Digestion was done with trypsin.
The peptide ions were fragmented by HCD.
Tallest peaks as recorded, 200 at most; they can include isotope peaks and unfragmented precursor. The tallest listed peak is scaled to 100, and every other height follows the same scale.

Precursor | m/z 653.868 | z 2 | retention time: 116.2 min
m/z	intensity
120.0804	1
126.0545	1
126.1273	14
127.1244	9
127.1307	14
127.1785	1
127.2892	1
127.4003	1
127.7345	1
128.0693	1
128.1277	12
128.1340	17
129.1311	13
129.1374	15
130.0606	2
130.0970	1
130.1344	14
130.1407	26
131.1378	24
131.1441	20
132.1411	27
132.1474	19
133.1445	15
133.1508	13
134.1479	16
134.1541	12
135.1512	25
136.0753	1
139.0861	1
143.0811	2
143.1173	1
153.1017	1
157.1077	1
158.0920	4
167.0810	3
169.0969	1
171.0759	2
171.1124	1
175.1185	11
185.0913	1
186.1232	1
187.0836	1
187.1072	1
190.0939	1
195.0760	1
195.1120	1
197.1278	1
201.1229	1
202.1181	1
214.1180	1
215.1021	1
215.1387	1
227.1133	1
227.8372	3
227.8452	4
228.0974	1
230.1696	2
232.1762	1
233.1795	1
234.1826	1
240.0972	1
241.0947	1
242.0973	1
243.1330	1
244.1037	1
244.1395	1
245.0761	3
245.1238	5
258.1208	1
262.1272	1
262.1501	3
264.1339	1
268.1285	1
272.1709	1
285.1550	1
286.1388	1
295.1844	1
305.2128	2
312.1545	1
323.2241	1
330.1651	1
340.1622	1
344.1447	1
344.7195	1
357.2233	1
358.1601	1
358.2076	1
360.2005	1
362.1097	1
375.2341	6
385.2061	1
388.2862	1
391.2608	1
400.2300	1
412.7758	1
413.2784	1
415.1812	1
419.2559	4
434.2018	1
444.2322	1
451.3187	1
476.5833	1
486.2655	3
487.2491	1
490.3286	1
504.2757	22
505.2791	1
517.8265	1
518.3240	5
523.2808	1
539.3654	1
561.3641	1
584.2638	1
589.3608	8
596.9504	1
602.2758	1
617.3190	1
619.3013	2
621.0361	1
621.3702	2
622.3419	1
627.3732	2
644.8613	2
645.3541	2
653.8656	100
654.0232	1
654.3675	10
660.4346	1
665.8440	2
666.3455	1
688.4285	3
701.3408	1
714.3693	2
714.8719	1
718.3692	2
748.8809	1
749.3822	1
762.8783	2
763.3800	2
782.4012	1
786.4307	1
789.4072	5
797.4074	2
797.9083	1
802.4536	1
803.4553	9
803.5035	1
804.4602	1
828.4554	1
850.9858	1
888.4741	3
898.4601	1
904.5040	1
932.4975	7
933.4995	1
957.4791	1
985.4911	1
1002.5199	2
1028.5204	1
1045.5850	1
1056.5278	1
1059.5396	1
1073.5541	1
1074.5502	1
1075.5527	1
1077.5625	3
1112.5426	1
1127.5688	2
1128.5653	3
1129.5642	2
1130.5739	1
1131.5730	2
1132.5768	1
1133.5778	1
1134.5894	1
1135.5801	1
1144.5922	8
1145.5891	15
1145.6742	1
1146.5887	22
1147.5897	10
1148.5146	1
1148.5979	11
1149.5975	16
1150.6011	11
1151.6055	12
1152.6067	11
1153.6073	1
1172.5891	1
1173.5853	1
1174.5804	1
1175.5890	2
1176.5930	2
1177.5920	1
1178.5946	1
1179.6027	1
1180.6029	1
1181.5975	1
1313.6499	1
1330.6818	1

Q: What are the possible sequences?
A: (tmtpro)-NVAVDELSR [0.99]

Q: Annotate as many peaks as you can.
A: {"126.1273": "tag reporter", "127.1244": "tag reporter", "127.1307": "tag reporter", "128.1277": "tag reporter", "128.1340": "tag reporter", "129.1311": "tag reporter", "129.1374": "tag reporter", "130.1344": "tag reporter", "130.1407": "tag reporter", "131.1378": "tag reporter", "131.1441": "tag reporter", "132.1411": "tag reporter", "132.1474": "tag reporter", "133.1445": "tag reporter", "133.1508": "tag reporter", "134.1479": "tag reporter", "134.1541": "tag reporter", "135.1512": "tag reporter", "157.1077": "y1-H2O", "158.0920": "y1-NH3", "175.1185": "y1", "244.1395": "y2-H2O", "245.1238": "y2-NH3", "262.1501": "y2", "286.1388": "internal-AVD", "305.2128": "intact tag", "312.1545": "internal-ELS-H2O", "330.1651": "internal-ELS", "344.1447": "internal-VDE", "357.2233": "y3-H2O", "358.1601": "internal-DEL", "358.2076": "y3-NH3", "375.2341": "y3", "385.2061": "internal-VAVD", "391.2608": "a1", "415.1812": "internal-AVDE", "419.2559": "b1", "486.2655": "y4-H2O", "487.2491": "y4-NH3", "490.3286": "a2", "504.2757": "y4", "505.2791": "y4 iso1", "518.3240": "b2", "561.3641": "a3", "589.3608": "b3", "602.2758": "y5-NH3", "619.3013": "y5", "644.8613": "precursor-H2O 2+", "645.3541": "precursor-NH3 2+", "653.8656": "precursor 2+", "654.3675": "precursor 2+ iso1", "660.4346": "a4", "688.4285": "b4", "701.3408": "y6-NH3", "718.3692": "y6", "786.4307": "b5-NH3", "789.4072": "y7", "803.4553": "b5", "804.4602": "b5 iso1", "888.4741": "y8", "904.5040": "a6", "932.4975": "b6", "933.4995": "b6 iso1", "1045.5850": "b7"}

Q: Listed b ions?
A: b1, b2, b3, b4, b5, b6 and b7.

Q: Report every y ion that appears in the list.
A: y1, y2, y3, y4, y5, y6, y7 and y8.